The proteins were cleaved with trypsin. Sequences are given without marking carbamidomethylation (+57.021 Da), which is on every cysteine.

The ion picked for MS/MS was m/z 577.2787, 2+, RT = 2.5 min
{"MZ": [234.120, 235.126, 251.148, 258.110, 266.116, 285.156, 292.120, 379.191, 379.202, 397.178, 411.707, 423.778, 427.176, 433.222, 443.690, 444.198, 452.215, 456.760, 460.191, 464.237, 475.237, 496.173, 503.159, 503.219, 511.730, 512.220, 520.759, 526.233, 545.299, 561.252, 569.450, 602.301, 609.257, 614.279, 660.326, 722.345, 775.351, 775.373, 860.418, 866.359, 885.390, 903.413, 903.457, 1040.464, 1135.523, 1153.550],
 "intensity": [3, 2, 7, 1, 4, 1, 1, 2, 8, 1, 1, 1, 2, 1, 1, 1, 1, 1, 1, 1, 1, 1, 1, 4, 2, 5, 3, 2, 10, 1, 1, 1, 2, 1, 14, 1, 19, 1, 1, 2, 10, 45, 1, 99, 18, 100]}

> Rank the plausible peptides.
IHQDDIQER [confident]

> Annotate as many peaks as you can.
545.299: y4+; 660.326: y5+ +D; 775.351: y6+ +D; 903.413: y7+ +Q; 1040.464: y8+ +H; 251.148: b2+ +IH; 379.202: b3+ +Q; 609.257: b5+ +DD; 722.345: b6+ +I; 885.390: y7-H2O+; 443.690: y7-NH3++; 511.730: y8-H2O++; 512.220: y8-NH3++; 1153.550: prec+; 496.173: int. HQDD

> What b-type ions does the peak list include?
b2, b3, b5 and b6.

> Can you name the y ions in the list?
y4, y5, y6, y7 and y8.

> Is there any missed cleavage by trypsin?
The peptide contains none.

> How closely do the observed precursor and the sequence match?
Theoretical m/z = 577.2835, thus error = -8.2 ppm.